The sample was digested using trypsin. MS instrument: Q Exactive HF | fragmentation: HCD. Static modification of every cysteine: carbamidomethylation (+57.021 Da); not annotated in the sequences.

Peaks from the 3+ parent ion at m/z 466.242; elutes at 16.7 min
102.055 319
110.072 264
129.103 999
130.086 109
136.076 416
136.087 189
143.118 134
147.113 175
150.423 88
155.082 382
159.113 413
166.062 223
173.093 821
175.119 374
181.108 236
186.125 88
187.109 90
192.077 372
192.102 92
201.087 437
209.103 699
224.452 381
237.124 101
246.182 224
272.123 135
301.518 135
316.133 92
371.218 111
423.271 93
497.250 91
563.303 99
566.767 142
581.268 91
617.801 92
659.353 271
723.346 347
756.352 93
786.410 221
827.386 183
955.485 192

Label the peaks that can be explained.
y1 +K 147.113; y2 +V 246.182; y6 756.352; y7 +A 827.386; y8 +K 955.485; y10^2 +AV 563.303; b2 +AE 201.087; b3 +A 272.123; y1-18 129.103; y1-17 130.086; a2 173.093; immonium E 102.055; immonium H 110.072

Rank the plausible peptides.
AEAAVKAEHDEVK
Confidence: 99%

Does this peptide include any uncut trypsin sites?
1 missed, following K6.

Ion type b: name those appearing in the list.
b2 and b3.